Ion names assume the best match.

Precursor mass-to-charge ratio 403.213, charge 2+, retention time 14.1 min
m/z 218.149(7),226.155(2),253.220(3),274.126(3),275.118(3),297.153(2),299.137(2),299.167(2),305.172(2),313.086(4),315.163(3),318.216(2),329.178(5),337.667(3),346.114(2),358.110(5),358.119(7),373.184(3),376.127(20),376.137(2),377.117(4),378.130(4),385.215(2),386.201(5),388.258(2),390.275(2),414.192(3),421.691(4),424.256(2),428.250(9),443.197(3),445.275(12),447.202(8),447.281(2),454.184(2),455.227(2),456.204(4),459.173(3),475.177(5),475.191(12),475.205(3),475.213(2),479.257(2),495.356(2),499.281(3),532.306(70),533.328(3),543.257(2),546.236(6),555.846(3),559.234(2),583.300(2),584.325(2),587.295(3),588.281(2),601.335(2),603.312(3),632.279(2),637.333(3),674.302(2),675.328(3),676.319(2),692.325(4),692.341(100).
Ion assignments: 218.149 = y2 +AK, 445.275 = y4 +QV, 532.306 = y5 +S, 692.341 = y6 +C(cam), 274.126 = b2 +LC(cam), 588.281 = b5 +SQV, 428.250 = y4-NH3, 337.667 = y6-H2O 2+, 297.153 = int SQV-H2O, 315.163 = int SQV, 358.119 = int C(cam)SQ-H2O, 376.127 = int C(cam)SQ, 386.201 = int SQVA
Best hit: LC(cam)SQVAK - medium, 80%
Measured neutral mass: 804.411 Da

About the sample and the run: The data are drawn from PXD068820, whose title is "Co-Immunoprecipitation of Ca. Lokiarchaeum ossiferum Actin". The sample comes from Candidatus Lokiarchaeum ossiferum. Sample conditions: material: formaldehyde-crosslinked cell lysate; treatment: anti-Lokiactin antibody pull-down; extract: immunoprecipitation, on-bead digest. The sample was digested using trypsin. Instrument | timsTOF HT.